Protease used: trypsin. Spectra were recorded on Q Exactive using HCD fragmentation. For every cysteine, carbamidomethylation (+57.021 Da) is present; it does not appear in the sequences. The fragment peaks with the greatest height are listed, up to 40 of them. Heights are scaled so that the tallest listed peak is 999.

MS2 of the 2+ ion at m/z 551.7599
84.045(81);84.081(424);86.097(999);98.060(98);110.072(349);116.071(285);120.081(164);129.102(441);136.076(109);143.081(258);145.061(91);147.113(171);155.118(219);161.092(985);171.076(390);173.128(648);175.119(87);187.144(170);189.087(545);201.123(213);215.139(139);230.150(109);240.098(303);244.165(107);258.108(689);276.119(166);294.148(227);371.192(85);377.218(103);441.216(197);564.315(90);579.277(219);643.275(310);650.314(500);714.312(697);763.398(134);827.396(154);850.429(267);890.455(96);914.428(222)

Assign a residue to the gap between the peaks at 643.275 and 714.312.
Subtraction gives 71.037, which matches the residue mass of alanine (A) (71.037).

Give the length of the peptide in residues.
Length: 10 residues.

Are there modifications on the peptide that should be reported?
Yes, it is modified: oxidation on M9.

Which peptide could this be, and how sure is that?
* TSSIASDFM[Oxidation]K (prob. 99%)

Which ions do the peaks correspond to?
- Imm-K-NH3, 84.081
- Imm-L/I, 86.097
- Imm-F, 120.081
- y1-H2O, 129.102
- y1, 147.113
- a2, 161.092
- b2-H2O, 171.076
- int. SI-CO, 173.128
- b2, 189.087
- int. SI, 201.123
- y2-CH4SO, 230.150
- b3-H2O, 258.108
- b3, 276.119
- y2, 294.148
- b4-H2O, 371.192
- y3-CH4SO, 377.218
- y3, 441.216
- y5-CH4SO, 579.277
- y5, 643.275
- y6-CH4SO, 650.314
- y6, 714.312
- y7-CH4SO, 763.398
- y7, 827.396
- y8-CH4SO, 850.429
- y8, 914.428

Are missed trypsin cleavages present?
Zero.

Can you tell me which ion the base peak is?
The peak at m/z 86.097 belongs to Imm-L/I, i.e. the immonium ion of leucine or isoleucine.

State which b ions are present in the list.
b2 and b3.